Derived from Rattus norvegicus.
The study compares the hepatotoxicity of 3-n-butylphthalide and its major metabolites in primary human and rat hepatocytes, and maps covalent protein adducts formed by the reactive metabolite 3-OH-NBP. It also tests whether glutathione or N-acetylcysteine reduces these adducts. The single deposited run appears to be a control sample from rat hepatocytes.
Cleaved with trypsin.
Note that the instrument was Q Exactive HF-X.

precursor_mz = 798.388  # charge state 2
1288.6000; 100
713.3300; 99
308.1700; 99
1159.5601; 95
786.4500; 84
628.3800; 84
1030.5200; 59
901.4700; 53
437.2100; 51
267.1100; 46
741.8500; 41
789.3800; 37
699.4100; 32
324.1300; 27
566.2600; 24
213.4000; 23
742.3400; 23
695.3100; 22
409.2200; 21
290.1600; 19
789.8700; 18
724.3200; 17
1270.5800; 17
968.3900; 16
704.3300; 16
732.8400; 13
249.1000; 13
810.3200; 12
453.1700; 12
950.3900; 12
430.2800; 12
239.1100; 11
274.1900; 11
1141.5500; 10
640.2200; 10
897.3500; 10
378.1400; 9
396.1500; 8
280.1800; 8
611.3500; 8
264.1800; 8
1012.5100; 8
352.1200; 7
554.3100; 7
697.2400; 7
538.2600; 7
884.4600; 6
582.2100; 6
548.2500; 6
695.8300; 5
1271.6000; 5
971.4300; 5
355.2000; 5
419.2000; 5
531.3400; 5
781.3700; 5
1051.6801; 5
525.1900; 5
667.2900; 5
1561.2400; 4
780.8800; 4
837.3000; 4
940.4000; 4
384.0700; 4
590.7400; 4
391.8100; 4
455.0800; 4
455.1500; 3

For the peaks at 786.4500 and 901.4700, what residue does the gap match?
The two peaks differ by 115.0200; this matches aspartate (D), residue mass 115.0269.

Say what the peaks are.
mz,ion
274.1900,y2 +VR
430.2800,y4 +GV
628.3800,y6 +PT
699.4100,y7 +A
786.4500,y8 +S
901.4700,y9 +D
1030.5200,y10 +E
1159.5601,y11 +E
1288.6000,y12 +E
713.3300,y13^2 +H
741.8500,y14^2 +G
308.1700,b3 +IGH
437.2100,b4 +E
566.2600,b5 +E
695.3100,b6 +E
810.3200,b7 +D
897.3500,b8 +S
968.3900,b9 +A
611.3500,y6-17
884.4600,y9-17
1012.5100,y10-18
1141.5500,y11-18
1270.5800,y12-18
1271.6000,y12-17
704.3300,y13-18^2
732.8400,y14-18^2
290.1600,b3-18
419.2000,b4-18
548.2500,b5-18
950.3900,b9-18
280.1800,a3
409.2200,a4
538.2600,a5
940.4000,a9
789.3800,parent-18^2
789.8700,parent-17^2
249.1000,HE-18 internal
267.1100,HE internal
324.1300,GHE internal
355.2000,PTGV internal
378.1400,HEE-18 internal
396.1500,HEE internal
453.1700,GHEE internal
525.1900,HEEE internal

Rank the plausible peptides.
IGHEEEDSAPTGVVR (near certain)

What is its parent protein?
Ac2-233 (Igtp, Q7TPJ1), residues 616 to 630 (other genes whose proteins hold it: 1).

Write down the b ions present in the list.
b3, b4, b5, b6, b7, b8 and b9.

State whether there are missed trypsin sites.
Missed cleavages: none.

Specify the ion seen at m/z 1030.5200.
You are looking at y10 at m/z 1030.5200, which corresponds to the last 10 residues (EDSAPTGVVR), charge 1+.